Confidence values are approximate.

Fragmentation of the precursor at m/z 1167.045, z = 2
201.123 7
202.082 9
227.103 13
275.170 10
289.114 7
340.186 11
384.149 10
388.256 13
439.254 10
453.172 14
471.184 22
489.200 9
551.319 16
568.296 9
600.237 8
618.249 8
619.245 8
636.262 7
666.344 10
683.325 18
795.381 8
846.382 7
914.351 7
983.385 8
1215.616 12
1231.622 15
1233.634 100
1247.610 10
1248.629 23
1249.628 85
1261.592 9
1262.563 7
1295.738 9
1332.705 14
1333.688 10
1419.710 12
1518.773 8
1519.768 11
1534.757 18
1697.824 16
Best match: unassigned
Neutral mass: 2332.075 Da

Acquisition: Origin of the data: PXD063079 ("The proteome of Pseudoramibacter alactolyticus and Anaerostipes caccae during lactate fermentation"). The study's record names Anaerostipes caccae and Pseudoramibacter alactolyticus. Proteomics of the chain-elongating bacteria Pseudoramibacter alactolyticus and Anaerostipes caccae grown on lactate with added acetate. For P. alactolyticus, the effect of leaving out acetate on the soluble proteome was also tested by comparing cultures grown on lactate with and without acetate. Sample details: material: cells; time: mid-exponential phase. Digestion: trypsin. Spectra were recorded on Q Exactive using HCD fragmentation.